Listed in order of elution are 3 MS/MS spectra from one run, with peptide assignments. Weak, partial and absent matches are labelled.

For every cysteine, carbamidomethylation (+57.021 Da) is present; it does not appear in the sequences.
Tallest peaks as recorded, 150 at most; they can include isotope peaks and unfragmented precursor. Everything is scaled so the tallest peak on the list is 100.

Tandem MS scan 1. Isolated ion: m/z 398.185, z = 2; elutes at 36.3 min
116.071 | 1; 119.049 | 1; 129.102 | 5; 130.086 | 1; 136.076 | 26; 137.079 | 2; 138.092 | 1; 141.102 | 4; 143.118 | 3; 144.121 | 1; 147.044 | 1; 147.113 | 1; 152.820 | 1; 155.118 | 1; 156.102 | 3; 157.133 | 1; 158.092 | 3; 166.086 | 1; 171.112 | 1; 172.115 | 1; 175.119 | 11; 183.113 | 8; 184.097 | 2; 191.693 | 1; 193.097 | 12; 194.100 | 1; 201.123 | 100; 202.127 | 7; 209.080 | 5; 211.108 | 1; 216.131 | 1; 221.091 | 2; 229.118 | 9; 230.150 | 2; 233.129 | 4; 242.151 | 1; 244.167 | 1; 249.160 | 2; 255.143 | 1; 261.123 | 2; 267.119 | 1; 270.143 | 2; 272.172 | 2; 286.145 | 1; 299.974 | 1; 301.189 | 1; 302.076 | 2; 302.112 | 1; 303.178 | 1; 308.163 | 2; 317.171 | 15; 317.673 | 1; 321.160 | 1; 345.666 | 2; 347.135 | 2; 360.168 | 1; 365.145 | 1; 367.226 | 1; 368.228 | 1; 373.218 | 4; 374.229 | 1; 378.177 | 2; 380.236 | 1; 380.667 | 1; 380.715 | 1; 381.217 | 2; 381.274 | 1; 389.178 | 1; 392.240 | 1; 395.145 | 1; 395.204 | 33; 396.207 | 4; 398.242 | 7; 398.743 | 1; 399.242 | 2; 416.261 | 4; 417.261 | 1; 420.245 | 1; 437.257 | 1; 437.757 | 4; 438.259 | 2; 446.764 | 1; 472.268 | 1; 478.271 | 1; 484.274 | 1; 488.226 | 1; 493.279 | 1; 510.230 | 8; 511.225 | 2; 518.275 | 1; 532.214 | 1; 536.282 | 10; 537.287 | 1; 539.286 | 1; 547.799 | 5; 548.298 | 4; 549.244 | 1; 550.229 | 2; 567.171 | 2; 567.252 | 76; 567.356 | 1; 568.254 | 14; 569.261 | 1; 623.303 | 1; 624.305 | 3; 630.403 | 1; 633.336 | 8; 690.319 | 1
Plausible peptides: none found
Neutral mass: 794.355 Da

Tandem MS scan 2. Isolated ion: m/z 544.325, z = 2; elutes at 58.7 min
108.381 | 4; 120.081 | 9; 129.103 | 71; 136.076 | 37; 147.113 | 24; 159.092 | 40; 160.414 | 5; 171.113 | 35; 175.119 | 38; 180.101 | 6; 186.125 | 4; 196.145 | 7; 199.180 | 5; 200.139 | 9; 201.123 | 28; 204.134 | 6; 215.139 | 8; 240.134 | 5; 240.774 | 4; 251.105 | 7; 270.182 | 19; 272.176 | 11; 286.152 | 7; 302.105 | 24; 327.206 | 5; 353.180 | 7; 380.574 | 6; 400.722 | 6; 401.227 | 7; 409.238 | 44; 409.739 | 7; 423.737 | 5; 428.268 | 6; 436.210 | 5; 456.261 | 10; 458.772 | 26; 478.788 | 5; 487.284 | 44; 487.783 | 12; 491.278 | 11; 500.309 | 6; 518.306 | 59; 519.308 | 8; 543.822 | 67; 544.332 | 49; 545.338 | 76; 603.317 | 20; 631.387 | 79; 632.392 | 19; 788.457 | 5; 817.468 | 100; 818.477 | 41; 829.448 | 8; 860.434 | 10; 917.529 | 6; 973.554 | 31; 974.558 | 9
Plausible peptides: unknown
Neutral mass: 1086.635 Da
Seems to contain ions of: IGVWLTNKR/2 at m/z 543.82, with b2 171.113, y1 175.119, b3 270.182, b4 456.261, y4 518.306, y5 631.387, y6 817.468, y8 973.554

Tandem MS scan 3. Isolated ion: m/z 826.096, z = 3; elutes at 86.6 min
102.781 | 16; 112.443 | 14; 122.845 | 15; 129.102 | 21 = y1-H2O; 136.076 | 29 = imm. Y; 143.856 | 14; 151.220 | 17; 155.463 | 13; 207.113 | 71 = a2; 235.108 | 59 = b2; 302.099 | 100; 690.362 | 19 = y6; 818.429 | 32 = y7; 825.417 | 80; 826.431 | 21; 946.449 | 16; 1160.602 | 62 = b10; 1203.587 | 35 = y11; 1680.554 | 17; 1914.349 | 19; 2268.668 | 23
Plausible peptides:
1) AYLNNDRVTLIDGNVQDSDLLK [tentative]
Neutral mass: 2475.266 Da

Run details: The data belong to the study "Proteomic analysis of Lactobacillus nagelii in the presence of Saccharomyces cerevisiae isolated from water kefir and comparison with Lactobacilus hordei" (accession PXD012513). Sample conditions: organism: Liquorilactobacillus hordei; strain: TMW 1.1822; material: whole culture cells; treatment: none (single culture); time: 10 hour; medium: water kefir medium. Proteolysis was carried out with trypsin. MS/MS on Q Exactive HF, fragmentation by HCD.